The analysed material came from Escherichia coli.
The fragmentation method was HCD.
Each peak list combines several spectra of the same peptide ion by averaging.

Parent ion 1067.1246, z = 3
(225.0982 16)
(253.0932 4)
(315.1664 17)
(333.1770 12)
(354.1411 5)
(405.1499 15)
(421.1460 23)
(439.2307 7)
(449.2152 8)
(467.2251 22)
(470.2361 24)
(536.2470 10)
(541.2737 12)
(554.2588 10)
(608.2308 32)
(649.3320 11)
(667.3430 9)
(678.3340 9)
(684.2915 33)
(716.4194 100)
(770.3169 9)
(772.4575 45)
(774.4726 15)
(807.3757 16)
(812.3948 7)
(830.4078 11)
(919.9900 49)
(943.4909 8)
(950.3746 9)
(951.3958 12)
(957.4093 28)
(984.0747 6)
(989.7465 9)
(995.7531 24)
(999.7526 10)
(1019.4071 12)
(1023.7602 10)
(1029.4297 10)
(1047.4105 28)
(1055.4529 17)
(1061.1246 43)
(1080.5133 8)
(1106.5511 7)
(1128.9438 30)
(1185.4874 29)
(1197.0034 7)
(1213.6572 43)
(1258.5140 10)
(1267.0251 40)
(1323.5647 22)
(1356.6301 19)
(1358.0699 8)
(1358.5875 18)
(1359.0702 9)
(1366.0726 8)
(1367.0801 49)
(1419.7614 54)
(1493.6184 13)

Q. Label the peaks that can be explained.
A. 1367.0801: y_23 2+; 1061.1246: prec-H2O 3+; 1267.0251: y_21 2+; 684.2915: y_11 2+; 1128.9438: y_19 2+; 1185.4874: y_20 2+; 957.4093: y_24 3+; 1047.4105: y_18 2+; 995.7531: y_25 3+; 470.2361: y_4; 1323.5647: y_22 2+; 467.2251: b_4; 1358.5875: y_23-H2O 2+ iso1; 315.1664: y_3-H2O; 807.3757: y_7; 225.0982: int HS; 541.2737: y_5; 333.1770: y_3; 830.4078: b_7; 649.3320: b_6-H2O; 536.2470: b_5-H2O; 1029.4297: y_26 3+; 1258.5140: y_21-NH3 2+; 554.2588: b_5; 950.3746: y_16 2+; 1359.0702: y_23-H2O 2+ iso2; 667.3430: b_6; 770.3169: y_13 2+; 678.3340: y_6; 1358.0699: y_23-H2O 2+; 943.4909: b_8; 449.2152: b_4-H2O; 439.2307: a_4; 812.3948: b_7-H2O; 1197.0034: b_20 2+; 1106.5511: b_9; 354.1411: int TN(deam)H; 253.0932: int N(deam)H

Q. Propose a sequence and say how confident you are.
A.
  LTN(deam)HSLYLYGHC(cam)AEGDC(cam)REDEHAHEGK (99%)